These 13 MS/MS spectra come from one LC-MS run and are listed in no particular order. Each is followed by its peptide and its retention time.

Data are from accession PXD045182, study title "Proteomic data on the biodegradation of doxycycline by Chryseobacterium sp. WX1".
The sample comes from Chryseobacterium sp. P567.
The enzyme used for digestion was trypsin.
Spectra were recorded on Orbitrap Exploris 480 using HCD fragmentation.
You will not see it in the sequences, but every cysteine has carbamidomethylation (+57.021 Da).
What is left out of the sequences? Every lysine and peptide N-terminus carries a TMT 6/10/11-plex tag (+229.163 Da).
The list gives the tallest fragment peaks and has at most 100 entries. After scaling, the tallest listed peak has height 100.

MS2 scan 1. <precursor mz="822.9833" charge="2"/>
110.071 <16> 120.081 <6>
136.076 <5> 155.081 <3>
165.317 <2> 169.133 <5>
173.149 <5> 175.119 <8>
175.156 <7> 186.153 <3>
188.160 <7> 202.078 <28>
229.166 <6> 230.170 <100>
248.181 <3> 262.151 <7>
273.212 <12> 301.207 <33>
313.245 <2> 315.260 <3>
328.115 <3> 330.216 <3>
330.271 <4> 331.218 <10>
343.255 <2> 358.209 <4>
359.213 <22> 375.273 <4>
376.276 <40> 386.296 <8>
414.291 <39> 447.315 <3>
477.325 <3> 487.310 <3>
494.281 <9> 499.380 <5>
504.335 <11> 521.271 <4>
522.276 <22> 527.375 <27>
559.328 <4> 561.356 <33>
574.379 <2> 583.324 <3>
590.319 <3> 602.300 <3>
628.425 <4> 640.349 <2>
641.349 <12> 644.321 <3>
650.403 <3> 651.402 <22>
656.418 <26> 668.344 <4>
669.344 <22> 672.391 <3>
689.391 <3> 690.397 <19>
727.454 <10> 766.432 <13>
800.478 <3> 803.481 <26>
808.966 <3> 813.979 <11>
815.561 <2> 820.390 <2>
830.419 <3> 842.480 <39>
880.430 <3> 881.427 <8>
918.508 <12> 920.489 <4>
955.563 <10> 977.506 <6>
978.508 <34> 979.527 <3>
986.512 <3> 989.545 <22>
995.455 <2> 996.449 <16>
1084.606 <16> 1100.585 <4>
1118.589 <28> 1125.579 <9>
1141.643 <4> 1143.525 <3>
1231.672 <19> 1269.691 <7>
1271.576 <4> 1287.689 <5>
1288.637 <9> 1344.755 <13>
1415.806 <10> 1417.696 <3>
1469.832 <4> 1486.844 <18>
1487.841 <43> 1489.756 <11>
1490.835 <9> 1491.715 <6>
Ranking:
1. ALIEADIEGQK: confident
Annotation:
230.170,intact tag
376.276,y1
414.291,b2
842.480,b6
301.207,b1
561.356,y3
1118.589,y8
527.375,b3
803.481,y5
656.418,b4
989.545,y7
690.397,y4
1231.672,y9
1084.606,b8
1344.755,y10
918.508,y6
273.212,a1
504.335,y2
813.979,precursor-18(2+)
727.454,b5
955.563,b7
386.296,a2
1269.691,b10
499.380,a3
628.425,a4
1100.585,y8-18
487.310,y2-17
672.391,y4-18
Recorded at 33.2 min

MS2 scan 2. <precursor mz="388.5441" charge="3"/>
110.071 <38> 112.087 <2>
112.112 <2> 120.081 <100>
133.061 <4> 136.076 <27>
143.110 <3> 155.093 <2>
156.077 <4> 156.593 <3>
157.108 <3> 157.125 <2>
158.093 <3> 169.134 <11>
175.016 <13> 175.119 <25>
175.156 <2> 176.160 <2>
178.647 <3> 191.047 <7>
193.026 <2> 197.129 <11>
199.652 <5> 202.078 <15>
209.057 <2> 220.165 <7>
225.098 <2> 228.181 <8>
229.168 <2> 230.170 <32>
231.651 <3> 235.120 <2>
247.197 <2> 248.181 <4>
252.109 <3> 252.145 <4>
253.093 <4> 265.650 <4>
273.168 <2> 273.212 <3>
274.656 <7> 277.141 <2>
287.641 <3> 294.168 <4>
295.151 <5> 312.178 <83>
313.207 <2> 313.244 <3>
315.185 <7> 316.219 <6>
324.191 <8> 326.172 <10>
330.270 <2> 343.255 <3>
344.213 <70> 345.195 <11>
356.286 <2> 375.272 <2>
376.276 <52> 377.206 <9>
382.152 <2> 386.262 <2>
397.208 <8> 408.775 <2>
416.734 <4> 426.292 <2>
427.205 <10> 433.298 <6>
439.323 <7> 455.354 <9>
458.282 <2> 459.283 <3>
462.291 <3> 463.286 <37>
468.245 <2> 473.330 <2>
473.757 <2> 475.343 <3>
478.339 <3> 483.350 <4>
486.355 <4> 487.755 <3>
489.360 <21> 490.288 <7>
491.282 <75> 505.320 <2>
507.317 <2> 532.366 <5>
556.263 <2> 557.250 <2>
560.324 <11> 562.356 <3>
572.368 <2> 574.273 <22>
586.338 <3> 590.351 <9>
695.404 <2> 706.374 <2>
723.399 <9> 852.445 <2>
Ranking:
1. NFVFDHR: confident
Annotation:
120.081,F immonium
312.178,y2
491.282,b2
344.213,b1
110.071,H immonium
463.286,a2
230.170,intact tag
175.119,y1
574.273,y4
427.205,y3
590.351,b3
316.219,a1
295.151,y2-17
294.168,y2-18
253.093,internal-DH
287.641,y4(2+)
156.593,y2(2+)
562.356,a3
157.108,y1-18
158.093,y1-17
556.263,y4-18
112.087,R-17 immonium
225.098,internal-DH-28
557.250,y4-17
852.445,b5
Recorded at 24.4 min

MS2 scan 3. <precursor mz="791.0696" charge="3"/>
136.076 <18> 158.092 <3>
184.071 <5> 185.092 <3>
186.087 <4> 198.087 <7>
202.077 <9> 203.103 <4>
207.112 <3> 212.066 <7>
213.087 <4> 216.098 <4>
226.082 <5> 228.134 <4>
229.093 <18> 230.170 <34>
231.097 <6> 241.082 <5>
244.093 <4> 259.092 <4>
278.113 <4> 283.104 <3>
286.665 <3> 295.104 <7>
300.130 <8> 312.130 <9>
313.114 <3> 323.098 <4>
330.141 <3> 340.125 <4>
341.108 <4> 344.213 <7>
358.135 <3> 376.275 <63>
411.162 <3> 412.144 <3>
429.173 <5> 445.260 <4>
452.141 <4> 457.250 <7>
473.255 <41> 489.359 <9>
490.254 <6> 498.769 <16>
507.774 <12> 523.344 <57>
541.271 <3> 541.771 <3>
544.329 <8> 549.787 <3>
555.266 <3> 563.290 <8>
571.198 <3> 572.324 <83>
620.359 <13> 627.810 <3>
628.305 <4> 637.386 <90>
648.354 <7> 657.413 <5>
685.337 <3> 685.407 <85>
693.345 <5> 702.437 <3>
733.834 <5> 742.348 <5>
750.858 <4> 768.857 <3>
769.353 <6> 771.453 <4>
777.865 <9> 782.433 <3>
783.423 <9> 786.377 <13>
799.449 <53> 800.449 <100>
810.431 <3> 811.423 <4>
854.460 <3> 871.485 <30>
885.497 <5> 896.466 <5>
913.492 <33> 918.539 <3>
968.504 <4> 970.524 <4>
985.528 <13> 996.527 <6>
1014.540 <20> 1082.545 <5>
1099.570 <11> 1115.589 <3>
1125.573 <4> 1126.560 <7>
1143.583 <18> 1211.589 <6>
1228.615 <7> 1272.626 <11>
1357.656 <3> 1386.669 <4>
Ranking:
1. NEVINNTEENNAYNFK: confident
Annotation:
800.449,y4
637.386,y3
685.407,b4
572.324,b3
376.275,y1
523.344,y2
799.449,b5
473.255,b2
230.170,intact tag
913.492,b6
871.485,y5
1014.540,b7
136.076,Y immonium
1143.583,b8
229.093,internal-NN
620.359,y3-17
985.528,y6
1272.626,b9
1099.570,y7
312.130,internal-NNT-18
777.865,y11-18(2+)
783.423,y4-17
544.329,a3
300.130,internal-NNA
198.087,internal-NT-18
1126.560,b8-17
344.213,b1
1228.615,y8
996.527,b7-18
231.097,internal-TE
1211.589,y8-17
657.413,a4
1082.545,y7-17
896.466,b6-17
226.082,internal-EN-18
885.497,a6
429.173,internal-ENNA
241.082,internal-EE-18
186.087,internal-NA
445.260,a2
213.087,internal-TE-18
1125.573,b8-18
340.125,internal-ENN-18
278.113,internal-YN
216.098,internal-NT
1386.669,b10
968.504,y6-17
771.453,a5
244.093,internal-EN
203.103,internal-TE-28
228.134,internal-IN
259.092,internal-EE
158.092,internal-NA-28
330.141,internal-NNT
782.433,y4-18
1115.589,a8
854.460,y5-17
358.135,internal-ENN
541.771,y7-17(2+)
1357.656,y9
Recorded at 28.6 min

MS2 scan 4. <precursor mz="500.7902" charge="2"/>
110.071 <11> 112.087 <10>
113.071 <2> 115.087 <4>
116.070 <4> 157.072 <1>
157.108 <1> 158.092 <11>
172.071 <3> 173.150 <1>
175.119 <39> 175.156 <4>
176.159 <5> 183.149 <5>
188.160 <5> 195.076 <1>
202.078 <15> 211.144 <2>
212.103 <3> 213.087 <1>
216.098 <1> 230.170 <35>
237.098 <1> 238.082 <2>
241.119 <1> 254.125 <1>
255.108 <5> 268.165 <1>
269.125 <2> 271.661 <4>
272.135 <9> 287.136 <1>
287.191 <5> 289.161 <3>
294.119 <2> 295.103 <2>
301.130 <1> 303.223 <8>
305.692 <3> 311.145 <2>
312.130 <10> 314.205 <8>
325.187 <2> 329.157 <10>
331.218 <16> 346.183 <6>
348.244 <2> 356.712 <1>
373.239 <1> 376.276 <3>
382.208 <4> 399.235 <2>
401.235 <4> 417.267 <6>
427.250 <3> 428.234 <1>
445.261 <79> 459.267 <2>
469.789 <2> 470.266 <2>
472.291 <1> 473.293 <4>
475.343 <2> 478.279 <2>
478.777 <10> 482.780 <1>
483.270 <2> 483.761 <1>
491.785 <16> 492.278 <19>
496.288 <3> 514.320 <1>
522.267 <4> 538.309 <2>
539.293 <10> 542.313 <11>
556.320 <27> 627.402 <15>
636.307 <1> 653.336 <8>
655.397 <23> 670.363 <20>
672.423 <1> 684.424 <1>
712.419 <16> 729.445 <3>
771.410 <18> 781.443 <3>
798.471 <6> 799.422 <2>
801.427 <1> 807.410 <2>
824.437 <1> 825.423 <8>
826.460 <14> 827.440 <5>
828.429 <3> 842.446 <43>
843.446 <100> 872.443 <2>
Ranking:
1. TNPIGNR: confident
Annotation:
445.261,b2
175.119,y1
230.170,intact tag
556.320,y5
655.397,b4
670.363,y6
492.278,precursor-17(2+)
712.419,b5
331.218,b1
491.785,precursor-18(2+)
627.402,a4
826.460,b6
158.092,y1-17
542.313,b3
539.293,y5-17
329.157,y3-17
112.087,R-17 immonium
272.135,y2-17
653.336,y6-17
303.223,a1
417.267,a2
346.183,y3
798.471,a6
183.149,internal-PI-28
382.208,internal-NPIG
427.250,b2-18
172.071,internal-GN
212.103,internal-NP
289.161,y2
211.144,internal-PI
459.267,y4
325.187,internal-NPI
684.424,a5
514.320,a3
268.165,internal-PIG
428.234,b2-17
157.108,y1-18
Recorded at 13.3 min

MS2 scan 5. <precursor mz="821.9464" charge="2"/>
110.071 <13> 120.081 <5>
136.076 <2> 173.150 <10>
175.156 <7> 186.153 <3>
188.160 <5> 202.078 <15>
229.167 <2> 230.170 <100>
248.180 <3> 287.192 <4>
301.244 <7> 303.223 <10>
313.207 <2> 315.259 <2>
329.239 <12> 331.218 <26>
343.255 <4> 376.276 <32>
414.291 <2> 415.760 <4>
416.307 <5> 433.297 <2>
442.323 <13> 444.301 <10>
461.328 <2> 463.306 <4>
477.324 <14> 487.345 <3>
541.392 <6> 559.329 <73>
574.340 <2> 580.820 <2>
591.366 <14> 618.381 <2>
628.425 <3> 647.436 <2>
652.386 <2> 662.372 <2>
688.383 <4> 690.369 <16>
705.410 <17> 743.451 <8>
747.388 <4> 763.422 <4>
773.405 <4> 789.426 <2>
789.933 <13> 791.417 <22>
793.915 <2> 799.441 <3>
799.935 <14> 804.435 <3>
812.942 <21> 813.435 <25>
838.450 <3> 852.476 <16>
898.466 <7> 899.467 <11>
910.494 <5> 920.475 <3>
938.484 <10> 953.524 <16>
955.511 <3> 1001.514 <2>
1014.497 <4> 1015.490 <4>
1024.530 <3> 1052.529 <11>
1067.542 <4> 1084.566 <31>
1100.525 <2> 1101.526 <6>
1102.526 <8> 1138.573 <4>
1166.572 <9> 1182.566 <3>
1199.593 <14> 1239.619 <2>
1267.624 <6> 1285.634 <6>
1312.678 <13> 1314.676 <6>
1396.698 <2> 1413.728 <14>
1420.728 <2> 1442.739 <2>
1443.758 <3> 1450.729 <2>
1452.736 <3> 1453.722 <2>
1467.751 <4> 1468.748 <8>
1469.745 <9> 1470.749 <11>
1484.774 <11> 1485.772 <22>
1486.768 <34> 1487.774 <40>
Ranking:
1. TLDMTFNNTK: confident
Annotation:
230.170,intact tag
559.329,b3
376.276,y1
1084.566,y7
331.218,b1
813.435,precursor-17(2+)
791.417,b5
812.942,precursor-18(2+)
705.410,y4
852.476,y5
953.524,y6
690.369,b4
477.324,y2
1199.593,y8
591.366,y3
1312.678,y9
1052.529,b7
444.301,b2
938.484,b6
303.223,a1
1166.572,b8
1267.624,b9
120.081,F immonium
910.494,a6
416.307,a2
763.422,a5
1138.573,a8
1067.542,y7-17
773.405,b5-18
688.383,y4-17
1024.530,a7
920.475,b6-18
1182.566,y8-17
574.340,y3-17
1239.619,a9
662.372,a4
Recorded at 31.8 min

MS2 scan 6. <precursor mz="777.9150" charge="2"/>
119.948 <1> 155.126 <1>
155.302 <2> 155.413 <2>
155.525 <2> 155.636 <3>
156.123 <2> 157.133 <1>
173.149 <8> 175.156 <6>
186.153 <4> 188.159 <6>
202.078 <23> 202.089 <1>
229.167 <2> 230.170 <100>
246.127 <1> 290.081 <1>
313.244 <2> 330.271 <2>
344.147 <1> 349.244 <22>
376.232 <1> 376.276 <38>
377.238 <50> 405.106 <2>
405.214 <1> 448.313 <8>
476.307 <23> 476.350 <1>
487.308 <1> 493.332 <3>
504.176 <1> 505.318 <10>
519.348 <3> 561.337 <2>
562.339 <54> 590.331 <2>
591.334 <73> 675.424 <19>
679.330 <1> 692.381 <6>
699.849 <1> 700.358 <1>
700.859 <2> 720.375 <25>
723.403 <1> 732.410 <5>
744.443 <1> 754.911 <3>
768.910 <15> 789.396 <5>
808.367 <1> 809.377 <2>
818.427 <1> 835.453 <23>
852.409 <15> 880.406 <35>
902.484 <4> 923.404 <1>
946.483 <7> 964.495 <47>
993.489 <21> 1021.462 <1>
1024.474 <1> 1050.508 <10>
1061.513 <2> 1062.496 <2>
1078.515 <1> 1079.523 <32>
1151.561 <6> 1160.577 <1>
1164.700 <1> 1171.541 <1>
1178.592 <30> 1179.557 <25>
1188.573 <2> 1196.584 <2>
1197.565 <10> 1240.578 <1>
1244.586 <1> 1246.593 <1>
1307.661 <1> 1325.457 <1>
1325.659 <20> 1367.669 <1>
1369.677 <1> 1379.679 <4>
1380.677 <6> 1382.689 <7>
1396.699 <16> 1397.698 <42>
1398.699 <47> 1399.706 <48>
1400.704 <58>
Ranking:
1. FVDECIGEK: confident
Annotation:
230.170,intact tag
591.334,b3
562.339,y3
377.238,b1
964.495,y6
376.276,y1
880.406,b5
1079.523,y7
1178.592,y8
1179.557,b8
720.375,b4
476.307,b2
835.453,y5
349.244,a1
993.489,b6
675.424,y4
768.910,precursor-18(2+)
852.409,a5
505.318,y2
1050.508,b7
448.313,a2
946.483,y6-18
692.381,a4
1151.561,a8
1061.513,y7-18
405.106,internal-DEC
1062.496,y7-17
487.308,y2-18
818.427,y5-17
504.176,internal-VDEC
290.081,internal-EC
344.147,internal-VDE
1160.577,y8-18
Recorded at 30.1 min

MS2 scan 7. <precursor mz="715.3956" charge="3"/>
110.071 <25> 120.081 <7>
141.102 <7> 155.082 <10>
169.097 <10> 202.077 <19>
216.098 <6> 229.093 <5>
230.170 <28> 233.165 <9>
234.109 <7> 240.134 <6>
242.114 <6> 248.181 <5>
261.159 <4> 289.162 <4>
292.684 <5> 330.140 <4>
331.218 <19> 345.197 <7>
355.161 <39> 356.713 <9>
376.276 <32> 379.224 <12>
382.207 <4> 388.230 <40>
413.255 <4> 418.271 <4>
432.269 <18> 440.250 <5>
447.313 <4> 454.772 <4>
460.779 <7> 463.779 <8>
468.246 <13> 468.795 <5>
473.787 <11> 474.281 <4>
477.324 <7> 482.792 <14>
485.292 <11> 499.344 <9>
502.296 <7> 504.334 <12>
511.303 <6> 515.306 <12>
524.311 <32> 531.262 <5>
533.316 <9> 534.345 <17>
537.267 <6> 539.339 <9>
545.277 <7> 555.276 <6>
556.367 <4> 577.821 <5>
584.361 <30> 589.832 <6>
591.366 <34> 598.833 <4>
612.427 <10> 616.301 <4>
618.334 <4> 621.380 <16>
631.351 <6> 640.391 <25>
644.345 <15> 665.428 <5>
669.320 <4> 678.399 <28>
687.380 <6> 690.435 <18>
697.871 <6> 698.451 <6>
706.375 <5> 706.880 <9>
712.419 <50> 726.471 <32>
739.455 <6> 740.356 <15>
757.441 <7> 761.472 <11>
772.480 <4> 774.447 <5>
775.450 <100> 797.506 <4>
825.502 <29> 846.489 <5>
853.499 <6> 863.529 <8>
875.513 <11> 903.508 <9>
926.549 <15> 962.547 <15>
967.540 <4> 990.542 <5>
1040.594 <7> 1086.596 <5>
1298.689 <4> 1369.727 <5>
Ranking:
1. TPGVQITNNSGAPGSGTK: confident
Annotation:
775.450,y6
712.419,b5
388.230,y6(2+)
376.276,y1
584.361,b4
825.502,b6
678.399,y5
230.170,intact tag
331.218,b1
534.345,y3
621.380,y4
926.549,b7
379.224,y6-18(2+)
485.292,b3
903.508,y8
1040.594,b8
477.324,y2
757.441,y6-18
216.098,internal-SGA
242.114,internal-PGS
1369.727,b12
990.542,y9
846.489,y7
330.140,internal-TNN
556.367,a4
797.506,a6
1298.689,b11
382.207,internal-PGVQ
Recorded at 23.6 min

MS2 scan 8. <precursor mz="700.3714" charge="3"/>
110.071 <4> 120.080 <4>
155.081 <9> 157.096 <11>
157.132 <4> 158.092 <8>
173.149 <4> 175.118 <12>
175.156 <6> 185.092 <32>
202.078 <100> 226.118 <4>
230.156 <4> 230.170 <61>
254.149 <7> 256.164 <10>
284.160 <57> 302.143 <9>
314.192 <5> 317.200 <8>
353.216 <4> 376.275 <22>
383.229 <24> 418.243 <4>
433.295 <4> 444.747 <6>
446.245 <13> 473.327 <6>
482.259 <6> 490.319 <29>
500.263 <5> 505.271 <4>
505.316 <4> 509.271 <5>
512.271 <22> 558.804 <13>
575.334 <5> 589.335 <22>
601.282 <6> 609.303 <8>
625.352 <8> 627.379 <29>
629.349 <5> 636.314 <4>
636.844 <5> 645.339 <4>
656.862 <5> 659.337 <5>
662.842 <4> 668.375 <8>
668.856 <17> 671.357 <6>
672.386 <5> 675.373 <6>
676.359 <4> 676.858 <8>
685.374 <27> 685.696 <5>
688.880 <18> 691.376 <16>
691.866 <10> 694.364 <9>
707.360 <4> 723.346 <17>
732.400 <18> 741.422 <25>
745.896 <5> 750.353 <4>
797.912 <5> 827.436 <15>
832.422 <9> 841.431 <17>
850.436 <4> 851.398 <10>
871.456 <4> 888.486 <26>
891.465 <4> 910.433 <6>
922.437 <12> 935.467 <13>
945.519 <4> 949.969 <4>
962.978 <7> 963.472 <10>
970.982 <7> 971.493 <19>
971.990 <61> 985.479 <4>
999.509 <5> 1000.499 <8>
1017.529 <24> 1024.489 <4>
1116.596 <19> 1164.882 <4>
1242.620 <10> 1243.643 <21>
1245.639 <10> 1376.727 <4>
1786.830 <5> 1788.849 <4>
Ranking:
1. SEYNPKATNMSVSGR: confident
Annotation:
230.170,intact tag
589.335,b6(2+)
688.880,y11(2+)
732.400,b9(2+)
841.431,b11(2+)
723.346,b4
827.436,y13(2+)
446.245,b2
175.118,y1
922.437,y9
963.472,b14(2+) 13C
851.398,y8
302.143,y3-17
694.364,precursor-18(3+)
832.422,b11-18(2+)
158.092,y1-17
317.200,b1
609.303,b3
962.978,b14(2+)
675.373,b8(2+)
745.896,y12(2+)
797.912,b10(2+)
418.243,y4
636.314,y6
1376.727,y11
505.271,y5
750.353,y7
Recorded at 20.6 min

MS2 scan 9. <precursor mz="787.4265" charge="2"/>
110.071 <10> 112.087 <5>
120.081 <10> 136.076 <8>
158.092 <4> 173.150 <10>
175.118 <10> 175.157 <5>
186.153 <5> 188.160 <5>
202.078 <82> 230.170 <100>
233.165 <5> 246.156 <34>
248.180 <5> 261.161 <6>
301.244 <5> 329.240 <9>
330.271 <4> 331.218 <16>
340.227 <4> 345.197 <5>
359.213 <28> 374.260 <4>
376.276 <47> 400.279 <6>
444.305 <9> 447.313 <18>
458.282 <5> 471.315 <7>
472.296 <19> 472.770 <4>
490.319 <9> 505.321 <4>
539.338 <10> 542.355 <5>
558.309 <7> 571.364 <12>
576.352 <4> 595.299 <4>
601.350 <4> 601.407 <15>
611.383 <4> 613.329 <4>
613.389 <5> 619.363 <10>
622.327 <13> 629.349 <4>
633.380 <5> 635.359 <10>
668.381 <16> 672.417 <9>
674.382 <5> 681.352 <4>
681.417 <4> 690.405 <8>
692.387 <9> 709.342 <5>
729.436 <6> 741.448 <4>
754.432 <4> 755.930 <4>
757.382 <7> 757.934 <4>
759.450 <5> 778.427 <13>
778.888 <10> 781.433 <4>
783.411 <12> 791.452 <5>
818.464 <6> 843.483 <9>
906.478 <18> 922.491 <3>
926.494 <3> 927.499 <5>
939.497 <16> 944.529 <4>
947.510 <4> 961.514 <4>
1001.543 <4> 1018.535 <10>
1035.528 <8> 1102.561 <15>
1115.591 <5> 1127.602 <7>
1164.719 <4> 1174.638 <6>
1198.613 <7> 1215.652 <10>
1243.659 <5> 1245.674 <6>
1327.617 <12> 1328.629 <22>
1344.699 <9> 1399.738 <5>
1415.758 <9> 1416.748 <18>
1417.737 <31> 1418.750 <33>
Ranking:
1. EIYGVDEYK: confident
Annotation:
230.170,intact tag
376.276,y1
359.213,b1
472.296,b2
906.478,b6
939.497,y6
668.381,y3
331.218,a1
1102.561,y7
778.427,precursor-18(2+)
783.411,y4
1215.652,y8
539.338,y2
635.359,b3
692.387,b4
444.305,a2
136.076,Y immonium
1035.528,b7
1198.613,y8-17
791.452,b5
Recorded at 29.4 min

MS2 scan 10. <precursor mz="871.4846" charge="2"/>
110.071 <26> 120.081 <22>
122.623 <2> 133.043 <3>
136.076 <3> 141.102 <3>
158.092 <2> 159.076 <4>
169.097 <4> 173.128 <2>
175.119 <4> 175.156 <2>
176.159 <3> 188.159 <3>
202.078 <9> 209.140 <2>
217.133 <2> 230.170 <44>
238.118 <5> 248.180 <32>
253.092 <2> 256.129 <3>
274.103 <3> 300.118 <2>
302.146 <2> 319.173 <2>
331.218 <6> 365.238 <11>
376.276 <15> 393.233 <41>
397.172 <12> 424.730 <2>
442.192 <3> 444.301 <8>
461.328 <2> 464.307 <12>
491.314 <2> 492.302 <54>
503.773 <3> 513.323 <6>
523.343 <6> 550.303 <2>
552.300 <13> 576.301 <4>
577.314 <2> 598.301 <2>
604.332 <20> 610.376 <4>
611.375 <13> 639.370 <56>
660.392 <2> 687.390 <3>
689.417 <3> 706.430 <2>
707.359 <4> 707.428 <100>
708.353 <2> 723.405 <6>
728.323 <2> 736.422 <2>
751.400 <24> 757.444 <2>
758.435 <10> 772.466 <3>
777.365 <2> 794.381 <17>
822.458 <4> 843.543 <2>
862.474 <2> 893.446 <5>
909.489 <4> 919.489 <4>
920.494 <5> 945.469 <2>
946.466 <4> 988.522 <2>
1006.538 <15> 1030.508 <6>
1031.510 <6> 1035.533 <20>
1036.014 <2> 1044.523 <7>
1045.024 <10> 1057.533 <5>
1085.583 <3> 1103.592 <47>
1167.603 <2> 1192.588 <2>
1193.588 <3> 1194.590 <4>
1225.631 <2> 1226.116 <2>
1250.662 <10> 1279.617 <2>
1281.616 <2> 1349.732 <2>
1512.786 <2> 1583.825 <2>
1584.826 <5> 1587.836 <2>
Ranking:
1. YVFPPSDPSFK: confident
Annotation:
707.428,y4
639.370,b3
492.302,b2
1103.592,y8
230.170,intact tag
393.233,b1
120.081,F immonium
1035.533,b7
376.276,y1
1006.538,y7
552.300,y8(2+)
611.375,a3
464.307,a2
397.172,internal-PPSD
365.238,a1
1250.662,y9
523.343,y2
909.489,y6
610.376,y3
822.458,y5
1085.583,y8-18
689.417,y4-18
136.076,Y immonium
503.773,y7(2+)
736.422,b4
988.522,y7-18
1349.732,y10
300.118,internal-PSD
862.474,precursor-18(2+)
Recorded at 35.8 min

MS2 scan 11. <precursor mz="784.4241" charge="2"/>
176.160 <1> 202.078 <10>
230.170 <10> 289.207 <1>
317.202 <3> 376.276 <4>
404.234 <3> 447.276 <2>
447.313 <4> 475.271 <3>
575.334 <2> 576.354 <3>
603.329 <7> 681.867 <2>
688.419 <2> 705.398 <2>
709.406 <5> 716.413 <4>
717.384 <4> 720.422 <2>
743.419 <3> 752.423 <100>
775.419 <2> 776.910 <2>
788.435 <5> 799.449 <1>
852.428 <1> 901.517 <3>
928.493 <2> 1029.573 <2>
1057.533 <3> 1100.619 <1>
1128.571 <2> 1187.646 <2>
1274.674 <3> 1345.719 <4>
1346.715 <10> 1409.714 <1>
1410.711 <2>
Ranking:
1. SSAQLM(+15.99)EEAK: confident
Annotation:
752.423,precursor-64(2+)
230.170,intact tag
603.329,b4
788.435,y5-64
716.413,b5
376.276,y1
447.313,y2
901.517,y6-64
576.354,y3
475.271,b3
1057.533,b8-64
404.234,b2
317.202,b1
688.419,a5
705.398,y4
928.493,b7-64
1029.573,y7-64
1187.646,y9-64
1128.571,b9-64
775.419,precursor-18(2+)
575.334,a4
447.276,a3
1100.619,y8-64
289.207,a1
799.449,b6-64
852.428,y5
Recorded at 18.8 min

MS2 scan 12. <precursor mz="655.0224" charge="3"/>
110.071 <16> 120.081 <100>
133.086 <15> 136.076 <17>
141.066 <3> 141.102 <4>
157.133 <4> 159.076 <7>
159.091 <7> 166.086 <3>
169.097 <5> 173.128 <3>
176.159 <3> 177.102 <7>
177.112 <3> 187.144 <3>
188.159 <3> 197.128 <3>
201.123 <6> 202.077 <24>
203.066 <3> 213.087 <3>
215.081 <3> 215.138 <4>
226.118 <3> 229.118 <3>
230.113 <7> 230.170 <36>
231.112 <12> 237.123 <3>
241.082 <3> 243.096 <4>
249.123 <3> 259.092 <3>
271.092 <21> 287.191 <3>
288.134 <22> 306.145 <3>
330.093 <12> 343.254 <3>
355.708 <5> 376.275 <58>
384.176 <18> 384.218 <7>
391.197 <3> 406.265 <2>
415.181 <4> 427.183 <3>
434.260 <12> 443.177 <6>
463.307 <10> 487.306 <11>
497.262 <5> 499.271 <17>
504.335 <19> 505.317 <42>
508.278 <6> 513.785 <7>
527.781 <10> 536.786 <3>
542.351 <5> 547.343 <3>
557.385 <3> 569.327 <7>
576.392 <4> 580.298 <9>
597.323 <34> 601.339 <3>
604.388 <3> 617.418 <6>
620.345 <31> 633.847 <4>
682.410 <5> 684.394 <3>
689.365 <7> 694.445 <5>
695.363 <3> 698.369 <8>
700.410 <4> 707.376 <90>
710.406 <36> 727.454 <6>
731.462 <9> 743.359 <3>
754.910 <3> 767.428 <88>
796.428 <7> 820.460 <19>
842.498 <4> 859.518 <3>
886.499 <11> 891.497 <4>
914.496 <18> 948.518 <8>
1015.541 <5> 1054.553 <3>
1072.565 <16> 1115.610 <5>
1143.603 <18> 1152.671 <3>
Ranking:
1. GFYLGFTGAISDEK: confident
Annotation:
120.081,F immonium
707.376,y4
767.428,b5
376.275,y1
505.317,y2
710.406,b4
230.170,intact tag
597.323,b3
620.345,y3
288.134,internal-GFT-18
820.460,y5
1143.603,b9
914.496,b6
136.076,Y immonium
1072.565,b8
231.112,internal-FT-18
434.260,b2
487.306,y2-18
886.499,a6
948.518,y7
159.076,internal-TG
569.327,a3
689.365,y4-18
230.113,internal-TGA
201.123,internal-IS
1015.541,b7
1115.610,a9
682.410,a4
891.497,y6
173.128,internal-IS-28
306.145,internal-GFT
249.123,internal-FT
287.191,b1
203.066,internal-SD
141.066,internal-TG-18
1054.553,b8-18
406.265,a2
Recorded at 41.1 min

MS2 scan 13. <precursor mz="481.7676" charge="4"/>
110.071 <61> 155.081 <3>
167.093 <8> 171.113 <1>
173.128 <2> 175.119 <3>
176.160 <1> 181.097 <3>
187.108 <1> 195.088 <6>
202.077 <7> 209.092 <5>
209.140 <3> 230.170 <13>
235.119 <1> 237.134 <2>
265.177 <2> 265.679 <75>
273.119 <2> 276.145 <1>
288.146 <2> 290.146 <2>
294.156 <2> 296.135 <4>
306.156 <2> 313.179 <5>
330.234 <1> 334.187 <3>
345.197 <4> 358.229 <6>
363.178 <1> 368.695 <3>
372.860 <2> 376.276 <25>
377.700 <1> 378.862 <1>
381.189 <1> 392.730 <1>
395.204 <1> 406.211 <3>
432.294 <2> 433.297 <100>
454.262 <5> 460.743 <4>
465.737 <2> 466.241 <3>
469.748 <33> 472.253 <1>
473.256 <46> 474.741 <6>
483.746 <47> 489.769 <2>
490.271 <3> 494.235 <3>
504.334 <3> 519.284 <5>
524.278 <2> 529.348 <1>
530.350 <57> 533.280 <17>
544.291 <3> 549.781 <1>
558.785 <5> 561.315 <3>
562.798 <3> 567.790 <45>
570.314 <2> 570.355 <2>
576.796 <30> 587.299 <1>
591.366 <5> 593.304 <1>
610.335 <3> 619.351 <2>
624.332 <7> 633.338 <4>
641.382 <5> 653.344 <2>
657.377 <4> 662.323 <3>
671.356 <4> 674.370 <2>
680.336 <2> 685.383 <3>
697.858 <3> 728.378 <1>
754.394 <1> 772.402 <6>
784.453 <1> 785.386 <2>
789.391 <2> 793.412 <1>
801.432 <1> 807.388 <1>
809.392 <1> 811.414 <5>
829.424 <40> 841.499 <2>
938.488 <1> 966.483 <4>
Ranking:
1. QDPTTGHVSLEPGK: confident
Annotation:
433.297,y2
265.679,y3(2+)
110.071,H immonium
530.350,y3
483.746,b7(2+)
473.256,b2
567.790,b9-18(2+)
829.424,b6
576.796,b9(2+)
376.276,y1
533.280,b8(2+)
230.170,intact tag
167.093,internal-GH-28
624.332,b10-18(2+)
772.402,b5
195.088,internal-GH
474.741,b7-18(2+)
358.229,b1
641.382,y4-18
811.414,b6-18
966.483,b7
671.356,b4
296.135,internal-TGH
633.338,b10(2+)
697.858,b11(2+)
494.235,internal-PTTGH
155.081,internal-PG
209.140,internal-HV-28
237.134,internal-HV
294.156,internal-GHV
570.314,b3
524.278,b8-18(2+)
841.499,y6-18
653.344,b4-18
801.432,a6
754.394,b5-18
395.204,internal-TGHV
593.304,internal-PTTGHV
381.189,internal-GHVS
938.488,a7
187.108,internal-VS
330.234,a1
Recorded at 21.9 min